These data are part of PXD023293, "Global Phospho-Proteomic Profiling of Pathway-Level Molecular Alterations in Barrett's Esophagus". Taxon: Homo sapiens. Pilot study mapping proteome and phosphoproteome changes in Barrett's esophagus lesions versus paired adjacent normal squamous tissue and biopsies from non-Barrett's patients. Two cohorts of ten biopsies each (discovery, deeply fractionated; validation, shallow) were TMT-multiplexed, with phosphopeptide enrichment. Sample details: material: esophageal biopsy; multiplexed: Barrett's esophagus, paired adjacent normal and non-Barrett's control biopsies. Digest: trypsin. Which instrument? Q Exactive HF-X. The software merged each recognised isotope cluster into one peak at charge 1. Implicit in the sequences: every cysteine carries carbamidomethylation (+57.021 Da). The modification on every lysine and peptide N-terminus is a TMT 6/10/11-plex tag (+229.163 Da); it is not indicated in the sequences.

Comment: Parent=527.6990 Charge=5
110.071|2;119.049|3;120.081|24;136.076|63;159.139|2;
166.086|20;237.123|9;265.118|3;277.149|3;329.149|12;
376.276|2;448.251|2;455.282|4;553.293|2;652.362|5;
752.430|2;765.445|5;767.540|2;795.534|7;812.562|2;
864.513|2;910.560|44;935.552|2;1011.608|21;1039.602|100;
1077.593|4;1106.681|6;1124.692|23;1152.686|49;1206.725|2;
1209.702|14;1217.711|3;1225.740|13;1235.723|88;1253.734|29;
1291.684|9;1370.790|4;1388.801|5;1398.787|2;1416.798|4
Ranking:
1) HADVIVAPPTLPGRDEPYTK (confidence 90%)
Mods: only the fixed ones
Monoisotopic mass: 2633.4583 Da
Precursor mass error: +0.1 ppm
Matched intensity: 16%
Species: Homo sapiens
Identified fragments: imm(Y) = 136.076, y9 = 1291.684, b5 = 765.445, b4 = 652.362, b3²⁺ = 277.149, b7 = 935.552, b6 = 864.513, b3 = 553.293, imm(H) = 110.071, y1 = 376.276